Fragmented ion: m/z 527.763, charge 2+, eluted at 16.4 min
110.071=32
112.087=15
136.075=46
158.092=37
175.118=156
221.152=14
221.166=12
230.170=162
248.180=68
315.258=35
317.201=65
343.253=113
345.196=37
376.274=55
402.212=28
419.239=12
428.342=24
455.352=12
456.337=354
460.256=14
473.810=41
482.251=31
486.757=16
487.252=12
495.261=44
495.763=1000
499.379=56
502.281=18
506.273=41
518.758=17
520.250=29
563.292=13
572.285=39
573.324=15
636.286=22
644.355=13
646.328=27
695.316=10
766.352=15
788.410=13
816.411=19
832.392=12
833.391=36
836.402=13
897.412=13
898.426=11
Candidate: (+229.16)-DM(+15.99)GSPFR (fairly confident)
PTMs: a TMT 6/10/11-plex tag on the N-terminus and oxidation on M2
Elemental formula: C42[13C]4H72N11[15N]O14S
Intensity explained: 59%
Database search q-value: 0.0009
Protein: Signal peptide peptidase SppA (sppA, A0ABX6NLN3)
Species: Oceanidesulfovibrio marinus
Order not shown by the fragments: P5-F6
Marked peaks: 495.76 [p-CH4SO 2+], 230.17 [cleaved tag], 175.12 [y1], 317.20 [a1], 506.27 [y4], 572.29 [b4-CH4SO], 158.09 [y1-NH3], 345.20 [b1], 402.21 [y3-NH3], 646.33 [y6-CH4SO], 636.29 [b4], 816.41 [b6-CH4SO], 518.76 [p-H2O 2+], 112.09 [immonium R-NH3], 563.29 [y5], 419.24 [y3]

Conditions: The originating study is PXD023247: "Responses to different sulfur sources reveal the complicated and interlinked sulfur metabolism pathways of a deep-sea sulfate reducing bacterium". Material from Oceanidesulfovibrio marinus was analysed. Proteins were cut into peptides with trypsin. Fragmentation: HCD; instrument: Q Exactive Plus.